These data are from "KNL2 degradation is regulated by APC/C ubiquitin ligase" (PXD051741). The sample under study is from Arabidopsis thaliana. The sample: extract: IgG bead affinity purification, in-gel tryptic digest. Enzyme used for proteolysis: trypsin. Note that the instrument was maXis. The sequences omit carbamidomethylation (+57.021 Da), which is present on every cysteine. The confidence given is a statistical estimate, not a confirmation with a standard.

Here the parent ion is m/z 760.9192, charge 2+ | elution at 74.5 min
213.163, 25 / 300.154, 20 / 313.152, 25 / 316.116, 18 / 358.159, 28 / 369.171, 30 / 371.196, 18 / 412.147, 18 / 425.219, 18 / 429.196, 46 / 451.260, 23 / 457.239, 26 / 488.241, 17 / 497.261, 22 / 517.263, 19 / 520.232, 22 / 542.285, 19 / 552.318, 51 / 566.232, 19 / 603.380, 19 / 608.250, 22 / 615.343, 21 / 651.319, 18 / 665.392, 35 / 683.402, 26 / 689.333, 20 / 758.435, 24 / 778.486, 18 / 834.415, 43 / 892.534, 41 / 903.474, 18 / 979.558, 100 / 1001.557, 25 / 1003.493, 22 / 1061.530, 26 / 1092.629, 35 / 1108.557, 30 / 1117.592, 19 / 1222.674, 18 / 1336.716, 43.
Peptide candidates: {"ALDELSNLLTYLR": "firm"}
Chemical formula: C68H113N17O22 | Error: -0.5 ppm | Share of listed intensity explained: 42% | Bond coverage: 9 of 12
Peak identities:
- 451.26: y3
- 552.32: y4
- 665.39: y5
- 778.49: y6
- 892.53: y7
- 979.56: y8
- 1092.63: y9
- 1336.72: y11
- 300.15: b3
- 429.20: b4
- 542.29: b5
- 358.16: int LDE